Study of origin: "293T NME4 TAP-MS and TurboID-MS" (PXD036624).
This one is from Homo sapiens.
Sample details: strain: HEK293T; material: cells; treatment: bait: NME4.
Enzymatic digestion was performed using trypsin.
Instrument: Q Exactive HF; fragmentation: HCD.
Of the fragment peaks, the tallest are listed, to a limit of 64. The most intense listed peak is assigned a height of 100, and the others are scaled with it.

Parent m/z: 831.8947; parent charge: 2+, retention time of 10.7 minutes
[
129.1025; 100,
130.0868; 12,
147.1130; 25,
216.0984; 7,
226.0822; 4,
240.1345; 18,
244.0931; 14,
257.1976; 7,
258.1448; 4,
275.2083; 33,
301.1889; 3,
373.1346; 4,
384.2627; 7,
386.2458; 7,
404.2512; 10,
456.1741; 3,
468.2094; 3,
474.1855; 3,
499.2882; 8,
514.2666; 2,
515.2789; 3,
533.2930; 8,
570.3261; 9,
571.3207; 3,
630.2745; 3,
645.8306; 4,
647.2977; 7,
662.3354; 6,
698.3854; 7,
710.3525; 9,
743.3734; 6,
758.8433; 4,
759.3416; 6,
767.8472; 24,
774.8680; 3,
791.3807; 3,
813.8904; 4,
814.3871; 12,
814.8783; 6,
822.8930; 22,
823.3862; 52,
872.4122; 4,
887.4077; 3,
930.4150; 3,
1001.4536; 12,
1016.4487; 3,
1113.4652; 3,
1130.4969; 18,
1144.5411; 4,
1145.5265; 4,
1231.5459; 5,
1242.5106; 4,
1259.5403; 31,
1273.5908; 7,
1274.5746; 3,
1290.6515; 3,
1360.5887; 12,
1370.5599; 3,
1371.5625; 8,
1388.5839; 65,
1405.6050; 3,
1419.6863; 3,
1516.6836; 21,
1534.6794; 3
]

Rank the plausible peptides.
NEETLREEEEEKK (very high, 99%)

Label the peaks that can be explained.
y1-H2O = 129.1025, b11 = 1388.5839, precursor-NH3++ = 823.3862, y2 = 275.2083, b10 = 1259.5403, y1 = 147.1130, precursor-H2O++ = 822.8930, b12 = 1516.6836, internal EK-H2O = 240.1345, b9 = 1130.4969, b2 = 244.0931, b8 = 1001.4536, a11 = 1360.5887, y1-NH3 = 130.0868, y3 = 404.2512, y11++ = 710.3525, y4 = 533.2930, b11-NH3 = 1371.5625, y2-H2O = 257.1976, a2 = 216.0984, b12++ iso1 = 759.3416, b6 = 743.3734, y5 = 662.3354, a10 = 1231.5459, b12++ = 758.8433, b3 = 373.1346, b2-H2O = 226.0822, y10++ = 645.8306, b7 = 872.4122, internal EK = 258.1448, b10-NH3 = 1242.5106, y11 = 1419.6863, y6 = 791.3807, y10 = 1290.6515, y12++ = 774.8680, b4-H2O = 456.1741, b10++ = 630.2745, y4-H2O = 515.2789, b9-NH3 = 1113.4652, b4 = 474.1855